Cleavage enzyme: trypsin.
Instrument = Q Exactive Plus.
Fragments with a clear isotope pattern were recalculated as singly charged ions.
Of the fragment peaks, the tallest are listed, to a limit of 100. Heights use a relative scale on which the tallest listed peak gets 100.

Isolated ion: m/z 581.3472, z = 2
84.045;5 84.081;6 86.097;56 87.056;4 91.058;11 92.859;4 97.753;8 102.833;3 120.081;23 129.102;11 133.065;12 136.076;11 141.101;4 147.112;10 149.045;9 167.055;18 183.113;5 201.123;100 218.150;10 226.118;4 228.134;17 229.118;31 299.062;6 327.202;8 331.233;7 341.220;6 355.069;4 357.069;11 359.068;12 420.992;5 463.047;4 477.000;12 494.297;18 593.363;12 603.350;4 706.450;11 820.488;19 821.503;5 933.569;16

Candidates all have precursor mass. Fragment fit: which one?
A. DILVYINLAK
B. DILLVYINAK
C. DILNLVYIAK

C, peptide DILNLVYIAK. b and y ions matched: 6 for A, 5 for B and 9 for C.

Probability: 99%
Peak identities: 147.11 (y1 +K) | 218.15 (y2 +A) | 331.23 (y3 +I) | 494.30 (y4 +Y) | 593.36 (y5 +V) | 706.45 (y6 +L) | 820.49 (y7 +N) | 933.57 (y8 +L) | 229.12 (b2 +DI) | 129.10 (y1-H2O) | 201.12 (a2) | 228.13 (LN internal) | 327.20 (NLV internal) | 341.22 (ILN internal) | 84.08 (imm(K-NH3)) | 86.10 (imm(L/I)) | 87.06 (imm(N)) | 136.08 (imm(Y))